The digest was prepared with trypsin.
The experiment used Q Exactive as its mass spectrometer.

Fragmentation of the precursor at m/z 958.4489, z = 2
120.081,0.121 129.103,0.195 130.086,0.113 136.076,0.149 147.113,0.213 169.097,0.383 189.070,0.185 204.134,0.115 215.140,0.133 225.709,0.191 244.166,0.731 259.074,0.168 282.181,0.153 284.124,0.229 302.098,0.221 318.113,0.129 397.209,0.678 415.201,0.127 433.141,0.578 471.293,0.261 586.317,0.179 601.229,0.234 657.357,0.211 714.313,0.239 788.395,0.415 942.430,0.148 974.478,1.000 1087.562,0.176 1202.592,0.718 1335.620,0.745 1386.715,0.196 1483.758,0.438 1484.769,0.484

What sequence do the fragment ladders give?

Precursor neutral mass is 1914.883 Da (m/z 958.4489, charge state 2+).

Here is the y series, read from the C-terminus and starting from water plus a proton (19.018):
y1 147.113: +128.095 = K
y2 244.166: +97.053 = P
y4 471.293: +227.127 = possibly A + R, or L/I + N, or Q + V (order not shown)
y5 586.317: +115.024 = D
y6 657.357: +71.040 = A
y7 788.395: +131.038 = M
y8 974.478: +186.083 = W
y9 1087.562: +113.084 = L/I
y10 1202.592: +115.030 = D
y12 1386.715: +184.123 = possibly A + L/I (order not shown)
y13 1483.758: +97.043 = P
Interval from the last y ion to the full peptide (MH+): 432.13 = an unread stretch

b ladder (N-terminus first), start = proton (1.007):
b2 189.070: +188.063 = possibly G + M, or S + T (order not shown)
b3 318.113: +129.043 = E
b4 433.141: +115.028 = D
b6 601.229: +168.088 = possibly A + P (order not shown)
b7 714.313: +113.084 = L/I
b9 942.430: +228.117 = possibly D + L/I, or E + V (order not shown)

b 601.229 plus y 1386.715 differs from the neutral mass plus two protons by 71.05 = A

These singly charged ions give only part of the sequence: <gap 188.063>EDPALDLWMAD<gap 227.127>PK. Mass does not tell L from I, so L stands for either.

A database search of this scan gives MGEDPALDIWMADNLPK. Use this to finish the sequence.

Gap 188.063 -> MG (188.062)
Gap 227.127 -> NL (227.127)
Peptide mass: 1914.886 Da (calculated).

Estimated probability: 99%
Marked peaks: 147.113: y1, 244.166: y2, 471.293: y4, 586.317: y5, 657.357: y6, 788.395: y7, 974.478: y8, 1087.562: y9, 1202.592: y10, 1386.715: y12, 1483.758: y13, 189.070: b2, 318.113: b3, 433.141: b4, 601.229: b6, 714.313: b7, 942.430: b9, 129.103: y1-H2O, 130.086: y1-NH3, 169.097: PA internal, 282.181: PAL internal, 284.124: DPA internal, 302.098: GED internal, 397.209: DPAL internal, 415.201: DIW internal, 1484.769: y13 isotope